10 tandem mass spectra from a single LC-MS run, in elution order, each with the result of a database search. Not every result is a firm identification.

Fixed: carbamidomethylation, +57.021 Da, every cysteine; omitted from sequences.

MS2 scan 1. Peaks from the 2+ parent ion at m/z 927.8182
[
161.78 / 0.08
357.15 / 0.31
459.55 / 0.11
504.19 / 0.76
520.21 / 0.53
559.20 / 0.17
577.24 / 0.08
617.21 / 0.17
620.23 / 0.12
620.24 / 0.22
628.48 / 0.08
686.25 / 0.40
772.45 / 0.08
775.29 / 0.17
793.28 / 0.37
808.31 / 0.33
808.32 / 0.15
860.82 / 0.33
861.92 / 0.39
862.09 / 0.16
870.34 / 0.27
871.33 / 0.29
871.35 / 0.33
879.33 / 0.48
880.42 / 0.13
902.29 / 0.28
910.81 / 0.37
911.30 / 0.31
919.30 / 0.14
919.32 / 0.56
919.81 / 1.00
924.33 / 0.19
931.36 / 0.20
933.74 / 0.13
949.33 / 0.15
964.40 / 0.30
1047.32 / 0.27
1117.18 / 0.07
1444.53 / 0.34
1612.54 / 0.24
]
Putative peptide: NQGGYGGSSSS(ph)SSY(ph)GSGR
Certainty: very weak
Other candidates: NQGGYGGSSSSSSY(ph)GS(ph)GR - very weak; NQGGYGGSSS(ph)SSSY(ph)GSGR - very weak; NQGGYGGSSSSSS(ph)Y(ph)GSGR - very weak
The doubt is over which residue is modified.
Peak identities, taking the likeliest candidate:
m/z 357.15: b4+
m/z 520.21: b5+
m/z 577.24: b6+
m/z 775.29: y7-H2O+
m/z 793.28: y7+
m/z 808.32: b9+
m/z 919.30: p-NH3++
m/z 949.33: y9-H3PO4+
m/z 1047.32: y9+
m/z 1612.54: y16+

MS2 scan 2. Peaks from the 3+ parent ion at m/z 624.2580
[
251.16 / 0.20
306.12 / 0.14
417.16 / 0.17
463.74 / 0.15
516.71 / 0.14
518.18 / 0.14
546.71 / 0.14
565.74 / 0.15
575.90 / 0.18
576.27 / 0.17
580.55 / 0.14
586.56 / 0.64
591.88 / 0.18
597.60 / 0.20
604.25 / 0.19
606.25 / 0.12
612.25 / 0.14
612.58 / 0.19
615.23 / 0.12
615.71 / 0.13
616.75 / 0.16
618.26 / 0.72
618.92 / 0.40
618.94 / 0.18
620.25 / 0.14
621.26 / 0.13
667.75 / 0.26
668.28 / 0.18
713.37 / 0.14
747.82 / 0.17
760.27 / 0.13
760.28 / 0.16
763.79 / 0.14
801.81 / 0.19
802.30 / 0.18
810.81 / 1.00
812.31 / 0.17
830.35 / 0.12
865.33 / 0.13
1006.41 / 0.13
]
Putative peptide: IHTGEKPY(ph)TCPDCGR
Certainty: strong
Chemical formula: C74H116N23O28PS2 | Mass error: -0.9 ppm | Intensity explained: 40% | Protein match: Zinc finger protein 787 (ZNF787, Q6DD87)
Peak identities:
m/z 251.16: b2+
m/z 586.56: y14+++
m/z 604.25: y5+
m/z 618.26: p-H2O+++
m/z 760.28: y12++
m/z 801.81: y13-H2O++
m/z 802.30: y13-NH3++
m/z 810.81: y13++
m/z 865.33: y7+

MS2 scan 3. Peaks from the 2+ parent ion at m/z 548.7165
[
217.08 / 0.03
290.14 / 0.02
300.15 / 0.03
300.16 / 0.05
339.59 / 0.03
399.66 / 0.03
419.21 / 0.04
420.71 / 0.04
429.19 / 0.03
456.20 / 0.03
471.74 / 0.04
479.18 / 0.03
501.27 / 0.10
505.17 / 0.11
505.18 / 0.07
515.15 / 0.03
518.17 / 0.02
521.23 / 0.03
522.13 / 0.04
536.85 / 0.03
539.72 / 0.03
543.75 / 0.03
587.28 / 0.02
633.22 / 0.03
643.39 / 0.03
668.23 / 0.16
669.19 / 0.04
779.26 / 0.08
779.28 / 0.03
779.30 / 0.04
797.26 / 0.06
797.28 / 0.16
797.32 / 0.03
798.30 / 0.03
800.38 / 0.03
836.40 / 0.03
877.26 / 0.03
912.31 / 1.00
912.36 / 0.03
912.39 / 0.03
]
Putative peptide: ALDEYY(ph)DK
Certainty: strong
Chemical formula: C46H66N9O20P | Mass error: +2.1 ppm | Intensity explained: 59% | Protein match: V-type proton ATPase catalytic subunit A (ATP6V1A, P38606)
Peak identities:
m/z 300.16: b3+
m/z 429.19: b4+
m/z 505.17: y3+
m/z 539.72: p-H2O++
m/z 668.23: y4+
m/z 779.26: y5-H2O+
m/z 797.28: y5+
m/z 912.31: y6+

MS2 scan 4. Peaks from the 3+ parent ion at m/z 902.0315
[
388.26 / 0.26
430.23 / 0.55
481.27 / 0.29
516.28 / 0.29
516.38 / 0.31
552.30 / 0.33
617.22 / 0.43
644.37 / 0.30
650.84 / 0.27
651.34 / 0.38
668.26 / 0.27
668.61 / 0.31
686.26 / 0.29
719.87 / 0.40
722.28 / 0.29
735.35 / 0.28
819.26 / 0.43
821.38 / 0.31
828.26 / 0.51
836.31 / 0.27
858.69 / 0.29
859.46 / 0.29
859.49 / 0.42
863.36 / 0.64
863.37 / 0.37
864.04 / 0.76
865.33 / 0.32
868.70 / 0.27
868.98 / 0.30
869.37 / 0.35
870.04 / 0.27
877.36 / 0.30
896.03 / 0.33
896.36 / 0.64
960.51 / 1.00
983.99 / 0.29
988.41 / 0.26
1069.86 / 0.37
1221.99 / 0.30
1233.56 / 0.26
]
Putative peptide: MAEES(ph)SSSSSSSS(ph)PTAATSQQQQLK
Certainty: very weak
Other candidates: MAEESS(ph)SSSSSSS(ph)PTAATSQQQQLK - very weak; MAEES(ph)SSSSSSS(ph)SPTAATSQQQQLK - very weak
The doubt is over which residue is modified.
Peak identities, taking the likeliest candidate:
m/z 388.26: y3+
m/z 430.23: y7++
m/z 516.28: y9++
m/z 617.22: b6-H3PO4+
m/z 644.37: y5+
m/z 650.84: y12++
m/z 651.34: y12++ isotope
m/z 821.38: y15++
m/z 859.46: y7+
m/z 869.37: p-H3PO4+++
m/z 896.03: p-H2O+++
m/z 896.36: p-NH3+++
m/z 960.51: y8+

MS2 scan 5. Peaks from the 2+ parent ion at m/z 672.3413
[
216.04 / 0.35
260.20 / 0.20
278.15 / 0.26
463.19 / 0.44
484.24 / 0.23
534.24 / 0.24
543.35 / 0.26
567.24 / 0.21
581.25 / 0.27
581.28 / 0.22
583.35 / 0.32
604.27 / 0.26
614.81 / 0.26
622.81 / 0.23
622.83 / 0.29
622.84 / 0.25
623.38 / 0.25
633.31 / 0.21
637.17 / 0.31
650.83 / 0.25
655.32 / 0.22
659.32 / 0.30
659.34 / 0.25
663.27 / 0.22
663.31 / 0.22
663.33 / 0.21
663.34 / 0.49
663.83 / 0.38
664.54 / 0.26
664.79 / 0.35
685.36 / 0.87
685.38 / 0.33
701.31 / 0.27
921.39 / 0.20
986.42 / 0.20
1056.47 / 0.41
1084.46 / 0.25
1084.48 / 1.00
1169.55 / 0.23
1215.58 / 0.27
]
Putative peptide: RTIAQDY(ph)GVLK
Certainty: weak
Peak identities:
m/z 260.20: y2+
m/z 534.24: b9-NH3++
m/z 659.32: y5+
m/z 663.34: p-H2O++
m/z 663.83: p-NH3++
m/z 685.36: b6+
m/z 1084.48: b9+
m/z 1169.55: y10-H2O+

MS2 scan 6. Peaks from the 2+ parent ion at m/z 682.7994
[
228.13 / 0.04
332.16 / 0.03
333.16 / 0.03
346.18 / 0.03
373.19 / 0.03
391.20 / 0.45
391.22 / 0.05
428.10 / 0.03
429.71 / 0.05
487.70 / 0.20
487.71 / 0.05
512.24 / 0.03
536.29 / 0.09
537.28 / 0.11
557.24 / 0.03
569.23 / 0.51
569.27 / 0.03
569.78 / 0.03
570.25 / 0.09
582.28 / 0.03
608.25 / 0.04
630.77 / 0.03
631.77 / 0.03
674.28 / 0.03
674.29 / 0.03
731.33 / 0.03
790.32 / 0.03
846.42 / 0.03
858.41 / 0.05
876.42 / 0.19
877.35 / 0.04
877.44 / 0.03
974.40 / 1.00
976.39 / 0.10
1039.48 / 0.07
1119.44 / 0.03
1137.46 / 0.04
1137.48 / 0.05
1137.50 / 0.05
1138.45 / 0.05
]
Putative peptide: NLYPSSS(ph)PYTR
Certainty: moderate
Other candidates: NLYPSS(ph)SPYTR - very weak
The doubt is over which residue is modified.
Protein match: Protein SGT1 homolog (SUGT1, Q9Y2Z0)
Peak identities, taking the likeliest candidate:
m/z 228.13: b2+
m/z 373.19: b3-H2O+
m/z 391.20: b3+
m/z 487.70: y8++
m/z 536.29: y4+
m/z 569.23: y9++
m/z 674.29: p-NH3++
m/z 731.33: b7-H3PO4+
m/z 790.32: y6+
m/z 876.42: y8-H3PO4+
m/z 877.35: y7+
m/z 974.40: y8+
m/z 1039.48: y9-H3PO4+
m/z 1119.44: y9-H2O+
m/z 1137.46: y9+

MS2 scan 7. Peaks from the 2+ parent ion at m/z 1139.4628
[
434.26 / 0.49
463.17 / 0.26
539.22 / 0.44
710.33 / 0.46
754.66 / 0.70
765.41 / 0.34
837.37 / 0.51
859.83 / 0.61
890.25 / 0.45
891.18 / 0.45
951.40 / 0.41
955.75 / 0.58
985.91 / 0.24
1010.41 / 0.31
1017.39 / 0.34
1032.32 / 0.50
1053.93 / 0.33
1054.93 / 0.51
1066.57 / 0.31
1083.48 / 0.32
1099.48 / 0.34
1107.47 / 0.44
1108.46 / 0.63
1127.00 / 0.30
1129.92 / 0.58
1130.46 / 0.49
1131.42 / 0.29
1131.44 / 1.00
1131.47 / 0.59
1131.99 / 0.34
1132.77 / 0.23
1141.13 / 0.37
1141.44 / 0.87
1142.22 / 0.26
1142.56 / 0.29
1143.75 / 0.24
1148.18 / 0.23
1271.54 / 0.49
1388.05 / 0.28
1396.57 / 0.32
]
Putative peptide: GNHETDNM(ox)NQIY(ph)GFEGEVK
Certainty: weak
Other candidates: GNHET(ph)DNM(ox)NQIYGFEGEVK - very weak
The doubt is over which residue is modified.
Peak identities, taking the likeliest candidate:
m/z 539.22: b5+
m/z 1053.93: y17++
m/z 1130.46: p-H2O++

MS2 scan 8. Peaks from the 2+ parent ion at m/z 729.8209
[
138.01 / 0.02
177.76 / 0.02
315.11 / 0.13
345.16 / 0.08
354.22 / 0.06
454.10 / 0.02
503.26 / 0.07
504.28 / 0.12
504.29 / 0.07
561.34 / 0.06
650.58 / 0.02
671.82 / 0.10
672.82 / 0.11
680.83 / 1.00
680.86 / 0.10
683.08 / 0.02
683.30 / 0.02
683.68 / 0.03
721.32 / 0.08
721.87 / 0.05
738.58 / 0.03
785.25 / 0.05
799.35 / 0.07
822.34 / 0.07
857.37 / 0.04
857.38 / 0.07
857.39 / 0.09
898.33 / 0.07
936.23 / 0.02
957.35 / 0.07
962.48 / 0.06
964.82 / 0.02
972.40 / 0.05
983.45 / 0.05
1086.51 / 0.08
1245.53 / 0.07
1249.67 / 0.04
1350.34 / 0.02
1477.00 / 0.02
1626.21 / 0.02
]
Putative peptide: KFLDGIY(ph)VS(ph)EK
Certainty: strong
Chemical formula: C61H97N13O24P2 | Mass error: +1.9 ppm | Intensity explained: 44% | Protein match: Large ribosomal subunit protein uL6 (RPL9, P32969)
Peak identities:
m/z 504.29: b4+
m/z 680.83: p-H3PO4++
m/z 721.32: p-NH3++
m/z 785.25: y5+
m/z 857.38: y7-H3PO4+
m/z 898.33: y6+
m/z 972.40: y8-H3PO4+

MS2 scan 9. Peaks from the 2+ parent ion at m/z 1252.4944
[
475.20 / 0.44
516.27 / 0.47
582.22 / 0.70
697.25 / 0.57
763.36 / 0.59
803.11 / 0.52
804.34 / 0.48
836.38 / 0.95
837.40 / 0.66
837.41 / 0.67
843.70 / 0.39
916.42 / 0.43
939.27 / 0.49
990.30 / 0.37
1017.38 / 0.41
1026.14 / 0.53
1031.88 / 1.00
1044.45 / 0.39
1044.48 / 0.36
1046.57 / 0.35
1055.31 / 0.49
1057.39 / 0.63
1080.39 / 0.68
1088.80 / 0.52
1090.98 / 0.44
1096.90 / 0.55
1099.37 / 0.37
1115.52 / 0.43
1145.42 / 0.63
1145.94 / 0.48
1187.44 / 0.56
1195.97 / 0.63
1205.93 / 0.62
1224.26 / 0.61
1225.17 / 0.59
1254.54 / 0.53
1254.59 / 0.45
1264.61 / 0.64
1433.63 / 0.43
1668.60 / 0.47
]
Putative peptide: TIMVNYNPETVSTDY(ph)DMCDR
Certainty: weak
Peak identities:
m/z 836.38: b7+
m/z 916.42: b8-NH3+
m/z 939.27: y6+
m/z 1044.48: b9-H2O+
m/z 1145.42: y18++
m/z 1668.60: y13+

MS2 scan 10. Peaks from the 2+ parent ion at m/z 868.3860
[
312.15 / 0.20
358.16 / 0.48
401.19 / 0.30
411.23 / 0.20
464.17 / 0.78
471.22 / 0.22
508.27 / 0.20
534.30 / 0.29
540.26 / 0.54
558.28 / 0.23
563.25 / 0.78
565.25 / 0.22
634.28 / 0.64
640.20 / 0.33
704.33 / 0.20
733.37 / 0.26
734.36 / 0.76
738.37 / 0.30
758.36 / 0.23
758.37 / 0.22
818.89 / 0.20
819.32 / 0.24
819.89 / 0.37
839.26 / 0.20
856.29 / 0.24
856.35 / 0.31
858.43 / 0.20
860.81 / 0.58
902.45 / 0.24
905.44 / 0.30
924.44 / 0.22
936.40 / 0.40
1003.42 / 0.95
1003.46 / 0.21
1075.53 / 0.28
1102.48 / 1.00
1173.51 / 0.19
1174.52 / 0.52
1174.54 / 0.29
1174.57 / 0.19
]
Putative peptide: YDGQVAVFGS(ph)DLQEK
Certainty: strong
Chemical formula: C73H111N18O29P | Mass error: +4.2 ppm | Intensity explained: 38% | Protein match: Ubiquitin-like modifier-activating enzyme 1 (UBA1, P22314)
Peak identities:
m/z 464.17: b4+
m/z 563.25: b5+
m/z 634.28: b6+
m/z 758.37: y7-H3PO4+
m/z 856.35: y7+
m/z 905.44: y8-H3PO4+
m/z 1003.42: y8+
m/z 1075.53: y10-H3PO4+
m/z 1102.48: y9+
m/z 1173.51: y10+

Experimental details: The sample was sourced from Homo sapiens. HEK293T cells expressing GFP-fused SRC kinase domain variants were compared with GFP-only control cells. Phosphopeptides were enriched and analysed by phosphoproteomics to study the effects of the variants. Experimental condition: strain: HEK293T; material: cell lysate; extract: TiO2 phosphopeptide enrichment. enzyme=trypsin.